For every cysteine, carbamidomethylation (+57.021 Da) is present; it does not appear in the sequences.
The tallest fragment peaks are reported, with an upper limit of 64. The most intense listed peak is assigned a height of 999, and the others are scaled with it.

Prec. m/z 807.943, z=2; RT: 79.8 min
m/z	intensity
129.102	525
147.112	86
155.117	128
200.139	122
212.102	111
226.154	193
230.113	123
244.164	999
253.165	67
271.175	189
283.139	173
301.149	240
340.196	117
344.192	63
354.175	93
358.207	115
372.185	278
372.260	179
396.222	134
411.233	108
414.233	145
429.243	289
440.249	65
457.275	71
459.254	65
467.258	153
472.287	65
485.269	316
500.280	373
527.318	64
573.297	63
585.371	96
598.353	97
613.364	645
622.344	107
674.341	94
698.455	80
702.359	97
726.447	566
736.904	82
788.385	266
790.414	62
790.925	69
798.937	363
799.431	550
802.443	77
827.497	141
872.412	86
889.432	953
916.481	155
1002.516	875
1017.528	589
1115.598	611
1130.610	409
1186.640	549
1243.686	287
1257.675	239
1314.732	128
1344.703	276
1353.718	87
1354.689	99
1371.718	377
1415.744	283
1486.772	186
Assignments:
147.11  y1
372.26  y3
802.44  y7
916.48  y8
1017.53  y9
1130.61  y10
1243.69  y11
1314.73  y12
736.90  y14^2+
230.11  b3
301.15  b4
372.19  b5
485.27  b6
598.35  b7
129.10  y1-H2O
212.10  b3-H2O
283.14  b4-H2O
354.18  b5-H2O
467.26  b6-H2O
344.19  a5
457.28  a6
798.94  prec-H2O^2+
799.43  prec-NH3^2+
Rank 1: AASAALITNTNSQPKK
Reliability: 55%
Competing matches: AASAALITNTNSQKPK - 40%
Two adjacent residues could be the other way round.
Neutral mass: 1613.871 Da

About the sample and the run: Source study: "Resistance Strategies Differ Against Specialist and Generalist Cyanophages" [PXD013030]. Conditions of this sample: organism: Synechococcus; treatment: cyanophage infection. Cleaved with trypsin. Instrument used: Q Exactive. Fragmentation used: HCD.